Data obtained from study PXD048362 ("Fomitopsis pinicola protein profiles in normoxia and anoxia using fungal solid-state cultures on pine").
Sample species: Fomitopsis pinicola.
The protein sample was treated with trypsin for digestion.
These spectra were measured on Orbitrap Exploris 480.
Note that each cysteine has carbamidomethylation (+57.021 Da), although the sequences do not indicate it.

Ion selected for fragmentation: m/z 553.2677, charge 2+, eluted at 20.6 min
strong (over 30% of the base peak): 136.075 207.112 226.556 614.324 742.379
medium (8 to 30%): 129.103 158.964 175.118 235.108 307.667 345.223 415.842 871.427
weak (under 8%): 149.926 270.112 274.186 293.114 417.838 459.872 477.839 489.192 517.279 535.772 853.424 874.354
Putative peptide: AYEGAPGDVAR
Confidence: 99%
Modified residues: none
Theoretical neutral mass: 1104.5200 Da
Mass error: +0.8 ppm
Matched intensity: 61%
Bond coverage: 6 of 10
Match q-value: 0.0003
Labelled peaks: imm Y at 136.075 | y1 at 175.118 | a2 at 207.112 | b2 at 235.108 | internal YE at 293.114 | y6(2+) at 307.667 | y3 at 345.223 | y5 at 517.279 | y6 at 614.324 | y8 at 742.379 | y9-H2O at 853.424 | y9 at 871.427